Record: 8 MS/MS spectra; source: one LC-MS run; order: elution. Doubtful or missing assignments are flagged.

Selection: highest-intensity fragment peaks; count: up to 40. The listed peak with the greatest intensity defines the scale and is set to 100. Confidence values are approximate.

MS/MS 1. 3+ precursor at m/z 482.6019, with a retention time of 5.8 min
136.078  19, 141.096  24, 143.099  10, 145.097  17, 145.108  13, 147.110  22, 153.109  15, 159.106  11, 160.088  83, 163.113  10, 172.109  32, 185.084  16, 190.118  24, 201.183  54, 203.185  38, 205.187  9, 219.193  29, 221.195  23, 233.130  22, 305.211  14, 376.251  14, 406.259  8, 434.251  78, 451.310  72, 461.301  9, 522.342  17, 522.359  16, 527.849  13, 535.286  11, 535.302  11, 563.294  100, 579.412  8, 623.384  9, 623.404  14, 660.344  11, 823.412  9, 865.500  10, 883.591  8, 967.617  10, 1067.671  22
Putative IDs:
  (+304.21)-EEPYTAK(+304.21) (confidence 90%)
Identified fragments: imm Y at 136.078; whole tag at 305.211; a1 at 406.259; b1 at 434.251; y1 at 451.310; y2 at 522.359; a2 at 535.302; b2 at 563.294; y3 at 623.404; b3 at 660.344; b4 at 823.412; y5-18 at 865.500

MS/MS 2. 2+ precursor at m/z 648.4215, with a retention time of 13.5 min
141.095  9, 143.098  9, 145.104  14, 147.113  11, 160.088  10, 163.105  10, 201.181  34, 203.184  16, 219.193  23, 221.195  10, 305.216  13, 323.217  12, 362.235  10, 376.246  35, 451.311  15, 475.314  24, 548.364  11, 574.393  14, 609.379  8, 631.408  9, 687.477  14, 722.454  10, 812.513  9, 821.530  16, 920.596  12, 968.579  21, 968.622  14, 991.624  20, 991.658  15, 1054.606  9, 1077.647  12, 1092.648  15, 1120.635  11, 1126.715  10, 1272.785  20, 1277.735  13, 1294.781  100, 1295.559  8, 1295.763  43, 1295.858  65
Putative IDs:
  (+304.21)-AVVLTGK(+304.21) (confidence 75%)
Identified fragments: b1 at 376.246; y1 at 451.311; b2 at 475.314; y3 at 609.379; y4 at 722.454; y5 at 821.530; y6 at 920.596

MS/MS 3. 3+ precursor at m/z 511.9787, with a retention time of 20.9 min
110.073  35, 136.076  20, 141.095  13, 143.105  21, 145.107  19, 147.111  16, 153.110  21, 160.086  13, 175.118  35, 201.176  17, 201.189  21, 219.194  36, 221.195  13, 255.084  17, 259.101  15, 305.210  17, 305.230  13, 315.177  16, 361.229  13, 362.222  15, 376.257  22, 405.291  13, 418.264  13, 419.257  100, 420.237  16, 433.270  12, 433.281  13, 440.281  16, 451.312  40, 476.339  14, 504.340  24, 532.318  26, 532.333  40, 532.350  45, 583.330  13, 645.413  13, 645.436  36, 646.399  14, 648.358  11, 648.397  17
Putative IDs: unassigned

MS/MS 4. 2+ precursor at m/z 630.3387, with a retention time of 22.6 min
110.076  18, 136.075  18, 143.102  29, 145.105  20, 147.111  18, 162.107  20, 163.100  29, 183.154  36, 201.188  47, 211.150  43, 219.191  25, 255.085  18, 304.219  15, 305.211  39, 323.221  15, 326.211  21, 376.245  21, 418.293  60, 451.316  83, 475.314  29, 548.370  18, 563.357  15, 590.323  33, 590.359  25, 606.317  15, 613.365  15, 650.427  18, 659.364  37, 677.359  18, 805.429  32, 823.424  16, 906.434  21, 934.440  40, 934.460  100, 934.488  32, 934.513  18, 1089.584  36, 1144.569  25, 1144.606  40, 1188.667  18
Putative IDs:
  (+304.21)-LGDSQEPLP (confidence 80%)
Identified fragments: whole tag at 305.211; b1 at 418.293; b2 at 475.314; b4-18 at 659.364; b5 at 805.429; b8 at 1144.606

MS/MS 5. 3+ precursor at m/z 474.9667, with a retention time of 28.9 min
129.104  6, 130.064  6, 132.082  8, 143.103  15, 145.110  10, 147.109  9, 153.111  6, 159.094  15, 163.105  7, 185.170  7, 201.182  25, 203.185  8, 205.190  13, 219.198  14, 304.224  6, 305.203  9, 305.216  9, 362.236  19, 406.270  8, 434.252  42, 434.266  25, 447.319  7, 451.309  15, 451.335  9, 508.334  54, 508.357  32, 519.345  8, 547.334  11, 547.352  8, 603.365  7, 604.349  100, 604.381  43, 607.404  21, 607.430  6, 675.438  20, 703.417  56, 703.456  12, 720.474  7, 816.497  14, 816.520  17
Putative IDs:
  (+304.21)-ELGVLVGK(+304.21) (confidence 90%)
Identified fragments: b1 at 434.252; y1 at 451.309; y2 at 508.334; a2 at 519.345; b2 at 547.334; b3 at 604.349; y3 at 607.404; b4 at 703.417; y4-17 at 703.456; y4 at 720.474; b5 at 816.497

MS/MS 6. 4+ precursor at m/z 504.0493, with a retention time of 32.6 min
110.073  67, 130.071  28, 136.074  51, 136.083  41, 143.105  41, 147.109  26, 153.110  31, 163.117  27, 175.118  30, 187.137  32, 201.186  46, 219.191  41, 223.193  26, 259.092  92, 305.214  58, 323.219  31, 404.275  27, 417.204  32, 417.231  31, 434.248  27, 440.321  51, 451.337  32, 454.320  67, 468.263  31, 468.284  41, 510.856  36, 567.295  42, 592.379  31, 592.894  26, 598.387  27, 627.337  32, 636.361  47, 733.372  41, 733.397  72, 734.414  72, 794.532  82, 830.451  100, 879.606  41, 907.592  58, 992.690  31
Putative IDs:
  (+304.21)-K(+304.21)GLIYPPFSNIR (confidence 80%)
Identified fragments: imm Y at 136.074; y1 at 175.118; whole tag at 305.214; b3^2+ at 454.320; b4^2+ at 510.856; b5^2+ at 592.379; y6 at 733.397; b2 at 794.532; y7 at 830.451; a3 at 879.606

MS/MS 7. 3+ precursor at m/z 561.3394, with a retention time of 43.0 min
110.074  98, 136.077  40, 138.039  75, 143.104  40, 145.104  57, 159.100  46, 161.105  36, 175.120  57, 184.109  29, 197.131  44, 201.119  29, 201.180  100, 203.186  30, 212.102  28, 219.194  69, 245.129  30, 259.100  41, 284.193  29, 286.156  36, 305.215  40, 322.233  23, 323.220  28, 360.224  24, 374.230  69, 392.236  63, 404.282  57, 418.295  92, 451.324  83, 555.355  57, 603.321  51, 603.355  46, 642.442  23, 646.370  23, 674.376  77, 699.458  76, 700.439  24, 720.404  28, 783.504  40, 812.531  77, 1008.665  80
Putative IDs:
  (+304.21)-SPNAPVIGLILQR (confidence 85%)
Identified fragments: y1 at 175.120; y2-17 at 286.156; whole tag at 305.215; prec-18^3+ at 555.355; b3 at 603.355; y5 at 642.442; b4 at 674.376; y6 at 699.458; y7 at 812.531; y9 at 1008.665

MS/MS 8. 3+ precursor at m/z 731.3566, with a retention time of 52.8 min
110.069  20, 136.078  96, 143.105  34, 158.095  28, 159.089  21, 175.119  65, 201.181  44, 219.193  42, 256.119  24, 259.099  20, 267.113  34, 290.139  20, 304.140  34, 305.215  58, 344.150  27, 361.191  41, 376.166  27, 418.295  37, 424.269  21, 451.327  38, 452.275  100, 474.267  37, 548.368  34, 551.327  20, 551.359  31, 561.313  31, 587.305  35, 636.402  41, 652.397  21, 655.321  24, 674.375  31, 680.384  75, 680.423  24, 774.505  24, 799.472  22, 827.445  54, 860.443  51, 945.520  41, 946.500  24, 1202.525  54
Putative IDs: none found

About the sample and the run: Species sampled: Arachis hypogaea. Sample details: run type: fraction series; material: shell; extract: high-pH reversed-phase peptide fraction; itraq channels: mixed treatment conditions. Cleaved with trypsin. Data were collected on TripleTOF 5600.